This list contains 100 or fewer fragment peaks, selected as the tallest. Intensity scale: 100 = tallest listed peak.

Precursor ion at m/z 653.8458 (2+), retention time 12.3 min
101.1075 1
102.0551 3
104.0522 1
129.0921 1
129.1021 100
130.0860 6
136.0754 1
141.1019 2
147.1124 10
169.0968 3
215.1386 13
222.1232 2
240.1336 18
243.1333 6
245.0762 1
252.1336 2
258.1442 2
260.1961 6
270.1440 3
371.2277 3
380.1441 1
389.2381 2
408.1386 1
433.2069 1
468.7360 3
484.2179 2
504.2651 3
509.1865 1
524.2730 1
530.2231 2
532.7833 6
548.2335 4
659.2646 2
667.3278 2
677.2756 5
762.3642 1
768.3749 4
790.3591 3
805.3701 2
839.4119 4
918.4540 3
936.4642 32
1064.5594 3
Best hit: LEKPATYDEIK (very strong, 99%)
Formula: C59H95N13O20; Calculated mass: 1305.6816 Da; Error: -3.5 ppm; Intensity explained: 85%; Bonds covered: 9 of 10; Source protein: Glyceraldehyde-3-phosphate dehydrogenase (Cthe_0137, A3DBP9); Location: 248-258; Taxon: Acetivibrio thermocellus
Fragment matches: 147.1124 (y1), 260.1961 (y2), 389.2381 (y3), 504.2651 (y4), 667.3278 (y5), 768.3749 (y6), 839.4119 (y7), 936.4642 (y8), 468.7360 (y8(2+)), 1064.5594 (y9), 532.7833 (y9(2+)), 243.1333 (b2), 371.2277 (b3), 918.4540 (b8), 129.1021 (y1-H2O), 130.0860 (y1-NH3), 524.2730 (y9-NH3(2+)), 215.1386 (a2), 252.1336 (internal PAT-H2O), 270.1440 (internal PAT), 380.1441 (internal TYD), 408.1386 (internal YDE), 433.2069 (internal PATY), 509.1865 (internal TYDE), 548.2335 (internal PATYD), 677.2756 (internal PATYDE), 101.1075 (imm K), 102.0551 (imm E), 136.0754 (imm Y)

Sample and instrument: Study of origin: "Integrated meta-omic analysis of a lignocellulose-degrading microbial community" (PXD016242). Recorded for this sample: organism: SEM1b microbial consortium (Ruminiclostridium thermocellum, Coprothermobacter proteolyticus, Methanothermobacter thermautotrophicus and others); material: cells from culture; medium: spruce cellulose medium; time: 13 h. The enzyme used for digestion was trypsin. The measurements used Q Exactive as the mass spectrometer and HCD for fragmentation.